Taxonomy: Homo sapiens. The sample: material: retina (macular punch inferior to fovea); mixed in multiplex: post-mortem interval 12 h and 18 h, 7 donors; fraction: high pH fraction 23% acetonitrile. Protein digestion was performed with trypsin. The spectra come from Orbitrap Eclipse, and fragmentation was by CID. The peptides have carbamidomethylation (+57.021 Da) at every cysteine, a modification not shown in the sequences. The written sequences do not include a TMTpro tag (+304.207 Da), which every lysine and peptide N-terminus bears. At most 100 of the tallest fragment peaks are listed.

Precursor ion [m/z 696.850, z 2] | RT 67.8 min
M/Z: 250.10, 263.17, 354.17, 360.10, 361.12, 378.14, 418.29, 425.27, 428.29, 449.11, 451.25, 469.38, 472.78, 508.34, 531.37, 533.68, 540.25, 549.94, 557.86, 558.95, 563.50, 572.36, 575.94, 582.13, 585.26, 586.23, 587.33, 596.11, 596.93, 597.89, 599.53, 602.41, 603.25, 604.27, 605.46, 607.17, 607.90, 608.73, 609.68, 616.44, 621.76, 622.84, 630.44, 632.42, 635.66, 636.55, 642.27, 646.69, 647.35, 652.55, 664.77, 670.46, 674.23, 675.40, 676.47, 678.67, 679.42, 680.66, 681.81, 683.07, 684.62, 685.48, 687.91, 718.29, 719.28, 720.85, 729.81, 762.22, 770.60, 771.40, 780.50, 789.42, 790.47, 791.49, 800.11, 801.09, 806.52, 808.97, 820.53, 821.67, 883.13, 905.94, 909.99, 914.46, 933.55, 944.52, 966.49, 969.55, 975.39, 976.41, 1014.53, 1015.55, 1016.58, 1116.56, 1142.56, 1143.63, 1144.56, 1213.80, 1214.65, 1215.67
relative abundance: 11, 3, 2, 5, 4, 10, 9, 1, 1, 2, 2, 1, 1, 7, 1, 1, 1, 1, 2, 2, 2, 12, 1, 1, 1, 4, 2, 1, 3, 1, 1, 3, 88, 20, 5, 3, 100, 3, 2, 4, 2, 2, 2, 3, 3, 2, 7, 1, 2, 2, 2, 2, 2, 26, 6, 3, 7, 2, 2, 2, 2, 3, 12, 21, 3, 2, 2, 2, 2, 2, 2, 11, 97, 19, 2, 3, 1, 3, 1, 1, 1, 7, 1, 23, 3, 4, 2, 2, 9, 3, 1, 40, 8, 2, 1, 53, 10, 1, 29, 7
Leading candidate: LWADPGAQAC
Probability: 99%
Molecular formula: C55[13C]7H94N14[15N]2O18S | Matched intensity: 54% | Precursor neutral mass: 1391.685 Da | Stretches of unproven order: W2-A3, P5-G6
Peak assignments: y2+ = 250.10, y3-NH3+ = 361.12, y3+ = 378.14, b1+ = 418.29, y6-NH3+ = 586.23, y6+ = 603.25, b3+ = 675.40, y7+ = 718.29, b4+ = 790.47, b4+ isotope = 791.49, b6+ = 944.52, y9+ = 975.39, y9+ isotope = 976.41, b7+ = 1015.55, b8+ = 1143.63, b9+ = 1214.65, b9+ isotope = 1215.67